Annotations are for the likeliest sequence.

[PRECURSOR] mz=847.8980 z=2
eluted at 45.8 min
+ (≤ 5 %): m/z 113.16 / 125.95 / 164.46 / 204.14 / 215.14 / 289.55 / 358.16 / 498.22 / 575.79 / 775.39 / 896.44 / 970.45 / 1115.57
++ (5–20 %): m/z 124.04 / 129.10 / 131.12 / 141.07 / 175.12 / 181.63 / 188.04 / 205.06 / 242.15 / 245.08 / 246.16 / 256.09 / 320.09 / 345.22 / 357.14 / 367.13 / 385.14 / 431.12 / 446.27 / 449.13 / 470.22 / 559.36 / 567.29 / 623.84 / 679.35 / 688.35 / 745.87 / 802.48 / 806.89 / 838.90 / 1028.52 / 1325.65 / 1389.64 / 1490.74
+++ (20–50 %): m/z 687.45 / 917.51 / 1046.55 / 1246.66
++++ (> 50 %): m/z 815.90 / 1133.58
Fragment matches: 175.12 is y1+; 246.16 is y2+; 345.22 is y3+; 446.27 is y4+; 559.36 is y5+; 687.45 is y6+; 802.48 is y7+; 917.51 is y8+; 1046.55 is y9+; 1133.58 is y10+; 567.29 is y10++; 1246.66 is y11+; 623.84 is y11++; 688.35 is y12++; 1490.74 is y13+; 745.87 is y13++; 205.06 is b2+; 320.09 is b3+; 449.13 is b4+; 1115.57 is y10-H2O+; 679.35 is y12-H2O++; 141.07 is b2-CH4SO+; 256.09 is b3-CH4SO+; 385.14 is b4-CH4SO+; 431.12 is b4-H2O+; 498.22 is b5-CH4SO+; 815.90 is precursor-CH4SO++; 838.90 is precursor-H2O++; 215.14 is LT internal; 245.08 is DE internal; 358.16 is DEL internal
Interpretation: GM[Oxidation]DELSEDDKLTVAR
Probability correct: 99%
Elemental formula: C68H115N19O29S
Share of listed intensity explained: 77%
Backbone bonds with an ion: 13 of 14
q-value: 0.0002
Specificity: one end was not made by the enzyme
Order not fixed by the main ion series: G1-M2

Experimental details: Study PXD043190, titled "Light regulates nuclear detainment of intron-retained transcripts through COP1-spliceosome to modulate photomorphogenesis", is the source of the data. Sample species: Arabidopsis thaliana. Recorded for this sample: genotype: DCS2 overexpression (YFP tag); treatment: immunoprecipitation bait DCS2 (YFP tag). Proteolysis: trypsin. Measured on Orbitrap Fusion (HCD).